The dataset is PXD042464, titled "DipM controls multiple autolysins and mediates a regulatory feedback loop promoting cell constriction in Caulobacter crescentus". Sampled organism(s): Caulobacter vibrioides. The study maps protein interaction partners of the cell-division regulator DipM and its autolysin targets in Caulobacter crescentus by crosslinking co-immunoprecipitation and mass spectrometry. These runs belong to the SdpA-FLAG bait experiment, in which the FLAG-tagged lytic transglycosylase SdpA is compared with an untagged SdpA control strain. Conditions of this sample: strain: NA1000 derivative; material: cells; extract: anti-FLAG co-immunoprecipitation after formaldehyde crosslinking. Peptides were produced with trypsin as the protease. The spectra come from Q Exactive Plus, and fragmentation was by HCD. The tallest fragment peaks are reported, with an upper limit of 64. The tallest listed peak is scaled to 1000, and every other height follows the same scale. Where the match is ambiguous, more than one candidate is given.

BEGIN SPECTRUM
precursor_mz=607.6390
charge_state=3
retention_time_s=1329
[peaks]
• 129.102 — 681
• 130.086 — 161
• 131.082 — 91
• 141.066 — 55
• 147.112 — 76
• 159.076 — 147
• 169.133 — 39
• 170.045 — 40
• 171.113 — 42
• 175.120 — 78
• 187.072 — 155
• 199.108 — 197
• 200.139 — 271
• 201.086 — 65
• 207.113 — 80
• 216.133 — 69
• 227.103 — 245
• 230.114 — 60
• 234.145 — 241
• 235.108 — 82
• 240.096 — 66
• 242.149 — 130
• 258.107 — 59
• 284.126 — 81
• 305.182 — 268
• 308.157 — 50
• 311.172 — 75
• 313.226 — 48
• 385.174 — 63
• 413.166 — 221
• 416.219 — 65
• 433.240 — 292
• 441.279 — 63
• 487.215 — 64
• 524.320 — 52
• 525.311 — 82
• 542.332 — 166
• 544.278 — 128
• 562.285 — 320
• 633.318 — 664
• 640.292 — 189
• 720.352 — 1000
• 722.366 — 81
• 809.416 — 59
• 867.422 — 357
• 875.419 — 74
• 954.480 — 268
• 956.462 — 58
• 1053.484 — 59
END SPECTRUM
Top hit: AKIQTPEGEFSAEQASK
Certainty: 99%
Competing matches: nothing close
Formula: C78H125N21O29 | Monoisotopic mass: 1819.8952 Da | Backbone bonds with an ion: 13 of 16 | Protein: beta-glucosidase (CCNA_03149, A0A0H3CBJ4) | Location: 77-93 | Organism: Caulobacter vibrioides | Order taken from the database: A1-K2, P6-E7, G8-E9
What each peak is:
147.112: y1
234.145: y2
305.182: y3
433.240: y4
562.285: y5
633.318: y6
720.352: y7
867.422: y8
1053.484: y10
640.292: y12 2+
200.139: b2
313.226: b3
441.279: b4
542.332: b5
954.480: b9
129.102: y1-H2O
130.086: y1-NH3
216.133: y2-H2O
416.219: y4-NH3
544.278: y5-H2O
308.157: y6-H2O 2+
524.320: b5-H2O
525.311: b5-NH3
131.082: SA-CO internal
141.066: SA-H2O internal
159.076: SA internal
171.113: TP-CO internal
187.072: EG internal
199.108: TP internal
201.086: AE internal
207.113: FS-CO internal
227.103: PE internal
230.114: QT internal
235.108: FS internal
240.096: EQ-H2O internal
242.149: IQ internal
258.107: EQ internal
284.126: PEG internal
385.174: TPEG internal
413.166: PEGE internal